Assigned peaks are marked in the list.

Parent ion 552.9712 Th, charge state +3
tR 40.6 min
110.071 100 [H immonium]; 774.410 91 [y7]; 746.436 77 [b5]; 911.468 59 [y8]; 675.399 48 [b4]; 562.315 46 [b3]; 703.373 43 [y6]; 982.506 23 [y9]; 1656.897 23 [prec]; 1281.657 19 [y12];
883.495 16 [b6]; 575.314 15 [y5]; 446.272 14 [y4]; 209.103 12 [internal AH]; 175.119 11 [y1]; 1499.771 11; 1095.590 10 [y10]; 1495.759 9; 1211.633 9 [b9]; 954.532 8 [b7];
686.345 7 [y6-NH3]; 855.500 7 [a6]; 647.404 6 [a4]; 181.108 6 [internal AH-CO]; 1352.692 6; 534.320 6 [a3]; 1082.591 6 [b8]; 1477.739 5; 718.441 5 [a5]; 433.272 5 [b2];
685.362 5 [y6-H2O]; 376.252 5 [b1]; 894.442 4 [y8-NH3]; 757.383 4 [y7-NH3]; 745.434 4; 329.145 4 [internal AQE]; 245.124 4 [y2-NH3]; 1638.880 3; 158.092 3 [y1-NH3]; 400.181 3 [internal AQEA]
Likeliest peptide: (tmtpro)-AGELAHAQEALSR
Est. probability: 0.99
Modified residues: a TMTpro tag on the N-terminus | Calculated mass: 1655.8916 Da | Mass error: +0.1 ppm | Matched intensity: 95% | Bonds covered: 10 of 12 | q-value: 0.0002 | Order not shown by the fragments: A10-S12

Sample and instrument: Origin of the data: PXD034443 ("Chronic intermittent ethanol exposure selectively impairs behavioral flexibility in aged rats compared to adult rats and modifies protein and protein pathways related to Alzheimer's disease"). Sample source (organism): Rattus norvegicus. Sample conditions: material: hippocampus; time: aged (70 weeks old at start); tmt mix: ethanol gavage and water gavage rats; fraction: 17. The protease here was trypsin. Mass spectrometer: Q Exactive HF.